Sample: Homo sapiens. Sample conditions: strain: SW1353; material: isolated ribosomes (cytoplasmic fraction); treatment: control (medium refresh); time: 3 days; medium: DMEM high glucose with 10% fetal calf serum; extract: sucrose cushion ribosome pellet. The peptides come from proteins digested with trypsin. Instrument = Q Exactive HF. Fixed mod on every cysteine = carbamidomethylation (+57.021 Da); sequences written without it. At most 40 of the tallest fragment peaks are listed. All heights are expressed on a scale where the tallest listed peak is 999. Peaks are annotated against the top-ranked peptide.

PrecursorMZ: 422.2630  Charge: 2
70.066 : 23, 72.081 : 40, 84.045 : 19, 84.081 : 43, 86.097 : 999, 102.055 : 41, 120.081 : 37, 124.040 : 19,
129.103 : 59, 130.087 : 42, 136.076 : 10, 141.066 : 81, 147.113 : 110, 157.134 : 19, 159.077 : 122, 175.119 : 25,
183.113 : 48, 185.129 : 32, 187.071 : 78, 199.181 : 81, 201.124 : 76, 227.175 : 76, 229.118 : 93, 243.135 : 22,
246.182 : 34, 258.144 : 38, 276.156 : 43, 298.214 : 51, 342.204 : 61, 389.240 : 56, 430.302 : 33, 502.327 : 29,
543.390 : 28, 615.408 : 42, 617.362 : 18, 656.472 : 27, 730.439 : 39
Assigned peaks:
147.113	y1
276.156	y2
389.240	y3
502.327	y4
615.408	y5
730.439	y6
229.118	b2
342.204	b3
129.103	y1-H2O
130.087	y1-NH3
258.144	y2-H2O
201.124	a2
199.181	int(IL-CO)
227.175	int(IL)
243.135	int(IE)
84.045	E-H2O immonium
84.081	K-NH3 immonium
86.097	L/I immonium
102.055	E immonium
Candidate: IDILIEK (outside chance) or LDIILEK (outside chance) or LDLLLEK (outside chance) or EVILLEK (outside chance)
Measured neutral mass: 842.511 Da